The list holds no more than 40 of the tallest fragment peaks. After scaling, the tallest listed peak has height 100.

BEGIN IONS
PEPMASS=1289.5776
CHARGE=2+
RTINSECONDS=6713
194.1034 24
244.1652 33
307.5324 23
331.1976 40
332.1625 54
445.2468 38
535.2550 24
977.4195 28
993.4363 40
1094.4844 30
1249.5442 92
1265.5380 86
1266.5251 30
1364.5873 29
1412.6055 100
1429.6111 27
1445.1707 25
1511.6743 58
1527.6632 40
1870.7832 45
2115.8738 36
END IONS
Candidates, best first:
1) FTTIMVDNEVYGNTGGQESGM(ox)SPK | 85%
Modifications: oxidation on M21 | Formula: C108H168N28O41S2 | Theoretical neutral mass: 2577.1363 Da | Mass error: +1.7 ppm | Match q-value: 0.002
Annotation: 1265.5380 = y13+, 332.1625 = b3-H2O+, 1527.6632 = y15+, 993.4363 = y10+, 331.1976 = y3+, 445.2468 = b4-H2O+, 2115.8738 = y20+, 244.1652 = y2+, 1094.4844 = y11+, 535.2550 = y5+

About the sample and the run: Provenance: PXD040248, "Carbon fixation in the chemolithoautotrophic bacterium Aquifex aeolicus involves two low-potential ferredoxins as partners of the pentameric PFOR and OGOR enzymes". Species of origin: Aquifex aeolicus. Conditions of this sample: strain: VF5; material: cells; medium: SME mineral medium with thiosulfate under H2/CO2; time: late exponential phase; extract: total protein extract (5% SDS), S-Trap digestion. Digestion protease: trypsin. Fragmentation was carried out by HCD, with Q Exactive as the instrument.